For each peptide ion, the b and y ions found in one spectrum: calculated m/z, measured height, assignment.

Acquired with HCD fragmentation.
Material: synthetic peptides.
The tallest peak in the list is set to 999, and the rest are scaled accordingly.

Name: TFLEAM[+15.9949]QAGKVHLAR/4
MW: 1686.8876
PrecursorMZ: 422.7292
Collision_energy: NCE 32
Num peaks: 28
175.119 529 y1
246.156 336 y2
248.653 388 y4 2+
249.123 664 b2
284.512 30 y8 3+
298.187 147 y5 2+
359.240 579 y3
362.235 71 y6 2+
376.210 132 y10 3+
390.746 499 y7 2+
399.889 152 y11 3+
426.264 669 y8 2+
442.903 39 y12 3+
480.598 129 y13 3+
490.293 386 y9 2+
491.250 52 b4
496.299 999 y4
529.621 247 y14 3+
562.287 134 b5
563.811 335 y10 2+
595.367 755 y5
599.330 899 y11 2+
663.851 596 y12 2+
720.393 71 y13 2+
723.462 81 y6
780.484 635 y7
851.521 404 y8
979.580 195 y9

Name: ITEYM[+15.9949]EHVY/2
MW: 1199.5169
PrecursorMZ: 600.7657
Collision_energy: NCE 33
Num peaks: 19
182.081 268 y1
215.139 923 b2
281.150 183 y2
344.182 54 b3
347.647 30 y5 2+
418.208 949 y3
429.179 148 y6 2+
460.695 36 b7 2+
493.700 13 y7 2+
507.245 16 b4
544.224 81 y8 2+
547.251 371 y4
694.286 463 y5
783.323 16 b6
857.350 999 y6
920.382 63 b7
986.392 818 y7
1019.450 12 b8
1087.440 996 y8

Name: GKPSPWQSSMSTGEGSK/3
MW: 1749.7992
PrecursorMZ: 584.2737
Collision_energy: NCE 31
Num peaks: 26
147.113 106 y1
186.124 578 b2
234.145 45 y2
291.166 185 y3
327.174 66 b6 2+
370.208 73 b4
391.203 36 b7 2+
420.209 57 y4
467.261 76 b5
477.230 289 y5
478.235 65 b9 2+
578.278 364 y6
653.341 148 b6
665.310 999 y7
666.306 211 b13 2+
691.306 191 y13 2+
734.822 37 y14 2+
781.399 142 b7
783.349 125 y15 2+
796.351 483 y8
868.431 79 b8
883.383 349 y9
955.463 133 b9
970.415 609 y10
1086.504 45 b10
1098.473 73 y11

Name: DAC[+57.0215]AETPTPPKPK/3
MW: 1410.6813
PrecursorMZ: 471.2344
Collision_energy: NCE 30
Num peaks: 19
147.113 140 y1
187.071 196 b2
244.166 198 y2
283.687 190 y5 2+
347.102 162 b3
372.261 39 y3
382.737 130 y7 2+
418.139 51 b4
433.261 70 y8 2+
469.313 210 y4
497.782 21 y9 2+
533.301 31 y10 2+
547.182 47 b5
566.366 999 y5
613.316 97 y11 2+
648.229 97 b6
764.466 267 y7
865.514 67 y8
994.557 42 y9

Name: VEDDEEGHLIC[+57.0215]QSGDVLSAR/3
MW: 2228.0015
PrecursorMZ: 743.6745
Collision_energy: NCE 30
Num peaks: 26
175.119 322 y1
229.118 999 b2
246.156 72 y2
333.188 326 y3
344.145 199 b3
446.272 338 y4
545.341 394 y5
546.759 68 y10 2+
660.367 162 y6
717.389 560 y7
728.372 178 y13 2+
756.883 181 y14 2+
804.421 605 y8
821.404 164 y15 2+
885.926 114 y16 2+
911.338 95 b8
932.480 357 y9
943.439 172 y17 2+
992.434 210 b18 2+
1000.953 809 y18 2+
1024.422 223 b9
1065.474 343 y19 2+
1092.510 604 y10
1137.506 174 b10
1205.594 347 y11
1318.678 172 y12

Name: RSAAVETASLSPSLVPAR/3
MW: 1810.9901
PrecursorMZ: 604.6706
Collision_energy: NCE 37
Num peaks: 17
175.119 536 y1
343.209 342 y3
370.227 143 y7 2+
386.215 122 b4
442.277 149 y4
485.283 150 b5
555.361 204 y5
614.326 358 b6
629.325 144 b13 2+
642.393 259 y6
715.373 117 b7
739.446 999 y7
786.410 258 b8
826.478 442 y8
873.442 351 b9
986.527 116 b10
1026.594 122 y10

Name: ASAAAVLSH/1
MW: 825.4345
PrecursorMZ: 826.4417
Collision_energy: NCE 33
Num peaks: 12
156.077 778 y1
230.114 122 b3
243.109 989 y2
301.151 470 b4
356.193 852 y3
372.188 999 b5
455.261 357 y4
471.256 648 b6
526.298 96 y5
584.340 200 b7
597.336 103 y6
671.372 124 b8

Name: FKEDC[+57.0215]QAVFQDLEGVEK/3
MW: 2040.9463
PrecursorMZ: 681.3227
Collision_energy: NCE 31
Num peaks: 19
147.113 383 y1
375.224 35 y3
404.668 149 b6 2+
432.245 285 y4
440.187 193 b7 2+
459.232 39 y8 2+
520.240 71 b4
532.767 109 y9 2+
561.288 269 y5
674.372 246 y6
680.271 78 b5
681.849 999 y12 2+
789.399 682 y7
808.329 105 b6
879.367 490 b7
917.457 412 y8
978.435 385 b8
1064.526 511 y9
1163.594 77 y10

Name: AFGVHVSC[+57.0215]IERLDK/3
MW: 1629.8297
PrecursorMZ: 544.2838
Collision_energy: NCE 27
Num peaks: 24
147.113 74 y1
219.113 125 b2
262.140 12 y2
266.166 11 y4 2+
276.134 112 b3
375.203 10 b4
467.245 34 y7 2+
510.761 68 y8 2+
512.262 38 b5
531.325 33 y4
560.295 107 y9 2+
611.330 15 b6
628.814 511 b11 2+
628.824 511 y10 2+
660.367 38 y5
678.359 71 y11 2+
698.362 76 b7
706.869 999 y12 2+
742.869 153 b13 2+
773.452 15 y6
780.404 201 y13 2+
858.393 17 b8
1020.514 86 y8
1119.583 17 y9

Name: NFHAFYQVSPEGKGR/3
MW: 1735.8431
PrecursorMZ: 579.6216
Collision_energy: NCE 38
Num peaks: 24
175.119 132 y1
232.140 56 y2
262.119 11 b2
322.180 280 y6 2+
360.235 37 y3
365.696 81 y7 2+
390.677 14 b6 2+
399.178 268 b3
417.257 503 y4
454.706 16 b7 2+
470.215 326 b4
546.299 280 y5
617.283 381 b5
643.352 999 y6
730.384 519 y7
738.373 10 y13 2+
753.362 32 b13 2+
780.346 252 b6
829.453 199 y8
908.405 182 b7
957.511 39 y9
1007.473 9 b8
1120.575 23 y10
1267.643 14 y11

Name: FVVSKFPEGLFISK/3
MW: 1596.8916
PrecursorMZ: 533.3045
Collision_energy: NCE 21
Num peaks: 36
147.113 2 y1
234.145 8 y2
247.144 243 b2
247.652 1 y4 2+
304.194 1 y5 2+
332.705 1 y6 2+
346.213 17 b3
347.229 5 y3
354.708 2 b6 2+
403.234 1 b7 2+
433.245 2 b4
445.753 20 y8 2+
467.755 5 b8 2+
494.297 8 y4
496.266 1 b9 2+
519.287 7 y9 2+
552.808 1 b10 2+
561.340 3 b5
583.334 29 y10 2+
607.381 2 y5
626.342 1 b11 2+
626.850 141 y11 2+
664.403 16 y6
676.385 999 y12 2+
682.884 1 b12 2+
708.408 7 b6
725.919 67 y13 2+
793.445 4 y7
890.498 38 y8
934.503 1 b8
991.525 1 b9
1037.567 17 y9
1104.609 1 b10
1165.662 1 y10
1251.677 1 b11
1252.694 1 y11

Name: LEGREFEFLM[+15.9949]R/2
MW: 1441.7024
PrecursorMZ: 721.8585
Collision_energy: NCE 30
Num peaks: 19
175.119 324 y1
243.134 105 b2
322.154 19 y2
456.257 82 b4
504.743 31 b8 2+
561.285 13 b9 2+
582.307 175 y4
585.299 51 b5
600.795 999 y9 2+
634.803 11 b10 2+
665.316 18 y10 2+
711.349 47 y5
732.367 33 b6
858.418 51 y6
861.410 286 b7
987.460 76 y7
1008.479 147 b8
1121.563 161 b9
1268.598 82 b10